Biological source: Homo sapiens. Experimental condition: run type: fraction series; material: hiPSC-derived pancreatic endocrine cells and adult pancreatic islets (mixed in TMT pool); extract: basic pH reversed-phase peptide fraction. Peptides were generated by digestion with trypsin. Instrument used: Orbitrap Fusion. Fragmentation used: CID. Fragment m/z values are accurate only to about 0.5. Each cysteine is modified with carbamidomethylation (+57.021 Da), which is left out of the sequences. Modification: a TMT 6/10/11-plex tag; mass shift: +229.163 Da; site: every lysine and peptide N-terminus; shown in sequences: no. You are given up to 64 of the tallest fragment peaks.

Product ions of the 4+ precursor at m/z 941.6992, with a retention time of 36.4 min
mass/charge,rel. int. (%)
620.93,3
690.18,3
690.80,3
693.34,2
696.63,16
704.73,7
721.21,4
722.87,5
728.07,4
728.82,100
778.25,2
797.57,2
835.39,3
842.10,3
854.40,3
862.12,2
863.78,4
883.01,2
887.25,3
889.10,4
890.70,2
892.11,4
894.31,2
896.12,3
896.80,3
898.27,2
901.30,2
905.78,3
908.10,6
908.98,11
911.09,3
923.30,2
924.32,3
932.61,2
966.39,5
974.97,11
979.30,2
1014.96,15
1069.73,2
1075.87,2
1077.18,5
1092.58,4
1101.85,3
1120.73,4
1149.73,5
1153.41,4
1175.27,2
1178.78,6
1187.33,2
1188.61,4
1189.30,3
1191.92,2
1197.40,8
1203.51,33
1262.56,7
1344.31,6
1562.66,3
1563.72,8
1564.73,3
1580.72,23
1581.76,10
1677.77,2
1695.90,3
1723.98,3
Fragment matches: 887.25 y9 | 1175.27 y13 | 1580.72 y17 | 974.97 y20^2 | 1153.41 y21^2 | 1262.56 y23^2 | 1014.96 y29^3 | 721.21 b5 | 778.25 b6 | 835.39 b7 | 1092.58 b17^2 | 728.82 b17^3 | 1197.40 b33^3 | 1581.76 y17 iso1
Putative peptide: SSGPYGGGGQYFAKPRN(deam)QGGYGGSSSSSSYGSGR (confidence 85%); SSGPYGGGGQYFAKPRNQ(deam)GGYGGSSSSSSYGSGR (confidence 5%)
Localization is not certain.
Precursor mass error: +0.3 ppm | Intensity explained: 48% | Backbone bonds with an ion: 10 of 33 | Protein's organism: Homo sapiens | Neutral mass: 3762.768 Da | Residues whose order the peaks leave open: S1-Y5, G8-Y11, F12-A13, P15-N17, Q18-Y21, G22-S25, S26-G33